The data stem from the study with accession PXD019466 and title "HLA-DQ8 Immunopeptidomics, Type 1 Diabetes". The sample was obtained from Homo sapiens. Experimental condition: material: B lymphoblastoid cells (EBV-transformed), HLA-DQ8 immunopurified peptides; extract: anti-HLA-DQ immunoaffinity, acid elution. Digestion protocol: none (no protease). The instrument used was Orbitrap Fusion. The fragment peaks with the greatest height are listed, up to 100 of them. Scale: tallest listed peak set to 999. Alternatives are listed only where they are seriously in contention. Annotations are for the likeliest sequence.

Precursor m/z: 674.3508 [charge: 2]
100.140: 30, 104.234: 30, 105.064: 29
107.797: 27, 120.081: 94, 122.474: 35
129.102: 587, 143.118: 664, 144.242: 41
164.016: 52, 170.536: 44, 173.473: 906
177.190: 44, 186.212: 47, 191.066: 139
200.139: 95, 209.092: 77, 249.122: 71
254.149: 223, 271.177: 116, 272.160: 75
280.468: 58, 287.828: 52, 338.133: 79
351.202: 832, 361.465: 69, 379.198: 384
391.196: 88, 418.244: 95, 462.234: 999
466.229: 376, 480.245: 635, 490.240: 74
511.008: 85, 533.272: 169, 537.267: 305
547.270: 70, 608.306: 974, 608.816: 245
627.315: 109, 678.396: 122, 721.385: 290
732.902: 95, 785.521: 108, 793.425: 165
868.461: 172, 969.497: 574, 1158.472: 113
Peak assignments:
y2 +DG 191.066
y3 +F 338.133
y4 +K 466.229
y5 +A 537.267
y6 +A 608.306
y7 +I 721.385
y8 +F 868.461
y9 +T 969.497
b2 +[Gln->pyro-Glu]-QP 209.092
b4 +GI 379.198
b5 +T 480.245
b6 +F 627.315
b5-18 462.234
b8-18 793.425
a4 351.202
internal AK 200.139
internal TF 249.122
internal GIT-18 254.149
internal AAK 271.177
internal GIT 272.160
internal KFD 391.196
internal AAKF 418.244
Imm-F 120.081
Match: [Gln->pyro-Glu]-QPGITFIAAKFDG
Confidence: confident
PTMs: cyclisation to pyroglutamate on the N-terminus; Formula: C64H94N14O18; Matched intensity: 65%; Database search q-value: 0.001; Protein: Cathepsin D (CTSD, P07339); Location: 185-197; Observed mass: 1346.687 Da